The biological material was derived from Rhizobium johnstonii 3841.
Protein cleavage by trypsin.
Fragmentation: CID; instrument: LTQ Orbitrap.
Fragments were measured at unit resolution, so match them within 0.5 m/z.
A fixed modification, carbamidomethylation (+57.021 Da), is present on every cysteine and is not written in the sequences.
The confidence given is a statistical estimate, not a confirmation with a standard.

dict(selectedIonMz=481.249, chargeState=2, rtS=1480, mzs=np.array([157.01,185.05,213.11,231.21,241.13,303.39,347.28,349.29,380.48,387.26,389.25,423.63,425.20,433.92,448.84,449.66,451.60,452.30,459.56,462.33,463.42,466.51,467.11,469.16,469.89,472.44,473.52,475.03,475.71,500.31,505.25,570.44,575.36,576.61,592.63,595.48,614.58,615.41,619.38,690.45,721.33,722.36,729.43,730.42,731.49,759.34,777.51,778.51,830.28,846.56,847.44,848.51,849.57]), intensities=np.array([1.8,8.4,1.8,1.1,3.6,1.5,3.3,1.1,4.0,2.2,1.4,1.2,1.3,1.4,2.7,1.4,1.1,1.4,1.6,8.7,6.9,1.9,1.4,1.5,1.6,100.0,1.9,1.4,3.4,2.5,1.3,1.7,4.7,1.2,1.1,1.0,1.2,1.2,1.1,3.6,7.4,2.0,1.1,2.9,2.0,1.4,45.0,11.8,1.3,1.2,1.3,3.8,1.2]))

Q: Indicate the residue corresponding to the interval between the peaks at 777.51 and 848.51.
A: Delta = 71.00; match: alanine (A) (residue mass 71.04).

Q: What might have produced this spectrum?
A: IASDLDTAR
Certainty: 99%

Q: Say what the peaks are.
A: y3 +TAR at 347.28; y4 +D at 462.33; y5 +L at 575.36; y6 +D at 690.45; y7 +S at 777.51; y8 +A at 848.51; b2 +IA at 185.05; b4 +SD at 387.26; b5 +L at 500.31; precursor-H2O 2+ at 472.44; y7 M+1 at 778.51; y8 M+1 at 849.57

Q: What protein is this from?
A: Xylose isomerase-like TIM barrel domain-containing protein (pRL120025, Q1M578), residues 86 to 94.